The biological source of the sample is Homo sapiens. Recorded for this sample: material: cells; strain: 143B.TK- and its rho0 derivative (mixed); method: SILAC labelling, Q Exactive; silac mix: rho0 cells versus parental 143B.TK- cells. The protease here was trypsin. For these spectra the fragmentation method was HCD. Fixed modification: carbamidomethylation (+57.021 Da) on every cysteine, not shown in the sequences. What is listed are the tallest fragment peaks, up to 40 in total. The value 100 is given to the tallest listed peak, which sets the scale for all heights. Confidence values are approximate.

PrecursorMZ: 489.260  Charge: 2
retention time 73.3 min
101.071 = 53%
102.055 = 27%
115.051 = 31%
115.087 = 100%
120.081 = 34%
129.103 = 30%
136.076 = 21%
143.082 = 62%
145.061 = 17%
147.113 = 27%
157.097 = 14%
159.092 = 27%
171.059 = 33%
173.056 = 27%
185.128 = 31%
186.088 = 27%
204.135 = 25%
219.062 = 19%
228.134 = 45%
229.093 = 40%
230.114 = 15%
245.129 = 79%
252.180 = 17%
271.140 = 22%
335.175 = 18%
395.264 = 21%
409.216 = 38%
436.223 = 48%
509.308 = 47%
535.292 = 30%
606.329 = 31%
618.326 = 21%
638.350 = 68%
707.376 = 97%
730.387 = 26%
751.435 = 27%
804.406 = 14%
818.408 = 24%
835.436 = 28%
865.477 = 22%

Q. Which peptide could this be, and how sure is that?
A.
1) (+43.01)-VQTAVTMGK [99%]

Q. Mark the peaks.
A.
imm Q 101.071
a1+ 115.087
y1-H2O+ 129.103
b1+ 143.082
y1+ 147.113
y2+ 204.135
b2+ 271.140
y3+ 335.175
y8-H2O++ 409.216
y4+ 436.223
y5+ 535.292
y6+ 606.329
y7+ 707.376
y8-NH3+ 818.408
y8+ 835.436

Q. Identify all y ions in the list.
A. y1, y2, y3, y4, y5, y6, y7 and y8.